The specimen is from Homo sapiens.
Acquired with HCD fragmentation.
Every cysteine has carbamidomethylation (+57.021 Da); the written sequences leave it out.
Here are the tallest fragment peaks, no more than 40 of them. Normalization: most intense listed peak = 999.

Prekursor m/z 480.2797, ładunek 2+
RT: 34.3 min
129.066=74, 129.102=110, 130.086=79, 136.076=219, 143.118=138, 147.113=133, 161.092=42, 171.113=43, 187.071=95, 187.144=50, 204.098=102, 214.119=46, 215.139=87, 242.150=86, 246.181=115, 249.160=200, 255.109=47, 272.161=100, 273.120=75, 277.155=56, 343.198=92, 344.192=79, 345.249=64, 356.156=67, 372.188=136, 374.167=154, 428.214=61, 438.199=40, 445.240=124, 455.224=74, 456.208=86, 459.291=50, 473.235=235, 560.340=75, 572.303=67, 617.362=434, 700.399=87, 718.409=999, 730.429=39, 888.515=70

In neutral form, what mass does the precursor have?
The expression (m/z − 1.00728) × 2 evaluates to 958.545 Da.

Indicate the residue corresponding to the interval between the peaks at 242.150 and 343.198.
Gap of 101.048 observed, consistent with residue mass 101.048 for threonine (T).

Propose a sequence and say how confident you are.
AGITGTNVVK [near certain, 99%]

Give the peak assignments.
718.41 (y7), 617.36 (y6), 374.17 (TGTN internal), 143.12 (GI-CO internal), 372.19 (GTNV internal), 147.11 (y1), 246.18 (y2), 129.10 (y1-H2O), 272.16 (y5-NH3²⁺), 343.20 (b4), 215.14 (IT internal), 700.40 (y7-H2O), 242.15 (b3), 130.09 (y1-NH3), 560.34 (y5), 273.12 (GTN internal), 129.07 (b2), 888.52 (y9), 345.25 (y3), 187.14 (IT-CO internal), 459.29 (y4), 255.11 (GTN-H2O internal), 214.12 (NV internal), 171.11 (GI internal)

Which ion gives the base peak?
Peak m/z 718.409 -> y7: the last 7 residues (TGTNVVK), charge 1+.

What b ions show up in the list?
b2, b3 and b4.

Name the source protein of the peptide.
Calcium-activated chloride channel regulator 1 (CLCA1, A8K7I4), residues 189 to 198.

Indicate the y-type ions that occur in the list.
y1, y2, y3, y4, y5, y6, y7 and y9.